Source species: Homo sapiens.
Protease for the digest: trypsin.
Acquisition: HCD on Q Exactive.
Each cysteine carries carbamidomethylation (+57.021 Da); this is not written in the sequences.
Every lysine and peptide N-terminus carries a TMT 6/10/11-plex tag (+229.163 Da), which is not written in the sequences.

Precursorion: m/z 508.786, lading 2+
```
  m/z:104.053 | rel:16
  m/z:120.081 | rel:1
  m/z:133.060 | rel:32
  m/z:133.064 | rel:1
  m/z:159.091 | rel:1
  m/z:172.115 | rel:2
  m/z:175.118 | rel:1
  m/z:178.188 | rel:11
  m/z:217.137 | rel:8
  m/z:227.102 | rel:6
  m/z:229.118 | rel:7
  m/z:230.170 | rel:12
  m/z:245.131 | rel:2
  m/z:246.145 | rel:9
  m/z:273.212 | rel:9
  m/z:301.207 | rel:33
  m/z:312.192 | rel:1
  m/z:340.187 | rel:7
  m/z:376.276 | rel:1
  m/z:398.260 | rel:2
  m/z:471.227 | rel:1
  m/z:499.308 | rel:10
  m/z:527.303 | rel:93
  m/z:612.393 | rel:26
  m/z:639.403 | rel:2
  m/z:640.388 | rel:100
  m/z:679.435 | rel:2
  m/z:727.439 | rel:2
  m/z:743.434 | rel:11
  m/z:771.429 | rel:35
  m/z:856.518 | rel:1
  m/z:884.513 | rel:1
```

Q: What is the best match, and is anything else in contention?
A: APEIMLN [firm, 99%]

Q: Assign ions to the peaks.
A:
- 104.05: Imm-M
- 133.06: y1
- 217.14: IM-CO internal
- 227.10: PE internal
- 229.12: y2-NH3
- 230.17: cleaved tag
- 245.13: IM internal
- 246.15: y2
- 273.21: a1
- 301.21: b1
- 340.19: PEI internal
- 398.26: b2
- 471.23: PEIM internal
- 499.31: a3
- 527.30: b3
- 612.39: a4
- 640.39: b4
- 743.43: a5
- 771.43: b5
- 856.52: a6
- 884.51: b6